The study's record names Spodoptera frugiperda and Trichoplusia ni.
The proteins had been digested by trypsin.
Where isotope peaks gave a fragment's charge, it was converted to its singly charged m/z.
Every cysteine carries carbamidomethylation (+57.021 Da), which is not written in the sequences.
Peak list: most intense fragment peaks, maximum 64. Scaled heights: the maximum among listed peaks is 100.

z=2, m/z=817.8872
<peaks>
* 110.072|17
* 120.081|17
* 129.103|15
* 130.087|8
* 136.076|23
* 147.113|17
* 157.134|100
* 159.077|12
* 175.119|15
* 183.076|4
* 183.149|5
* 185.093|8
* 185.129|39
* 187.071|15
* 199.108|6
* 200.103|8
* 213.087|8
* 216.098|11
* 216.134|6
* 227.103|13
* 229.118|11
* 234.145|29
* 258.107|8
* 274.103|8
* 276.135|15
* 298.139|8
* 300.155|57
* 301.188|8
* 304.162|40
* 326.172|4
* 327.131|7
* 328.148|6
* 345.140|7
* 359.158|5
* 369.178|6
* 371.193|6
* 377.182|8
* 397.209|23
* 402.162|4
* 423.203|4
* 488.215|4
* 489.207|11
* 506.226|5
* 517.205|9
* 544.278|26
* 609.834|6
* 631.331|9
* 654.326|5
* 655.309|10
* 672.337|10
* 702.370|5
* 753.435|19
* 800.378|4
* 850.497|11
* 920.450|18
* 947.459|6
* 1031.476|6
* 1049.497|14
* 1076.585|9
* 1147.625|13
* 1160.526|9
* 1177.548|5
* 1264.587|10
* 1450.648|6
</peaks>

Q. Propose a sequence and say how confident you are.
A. AIDASQETFQFYSK (almost certain, 99%)

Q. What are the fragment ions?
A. 147.113: y1, 234.145: y2, 397.209: y3, 544.278: y4, 672.337: y5, 920.450: y7, 1049.497: y8, 1177.548: y9, 1264.587: y10, 1450.648: y12, 185.129: b2, 300.155: b3, 371.193: b4, 129.103: y1-H2O, 130.087: y1-NH3, 216.134: y2-H2O, 654.326: y5-H2O, 655.309: y5-NH3, 1031.476: y8-H2O, 1160.526: y9-NH3, 157.134: a2, 159.077: internal-AS, 187.071: internal-DA, 216.098: internal-SQ, 229.118: internal-ID, 258.107: internal-QE, 274.103: internal-DAS, 276.135: internal-FQ, 327.131: internal-SQE-H2O, 345.140: internal-SQE, 359.158: internal-QET, 377.182: internal-TFQ, 402.162: internal-DASQ, 423.203: internal-FQF, 506.226: internal-QETF, 120.081: imm(F), 136.076: imm(Y)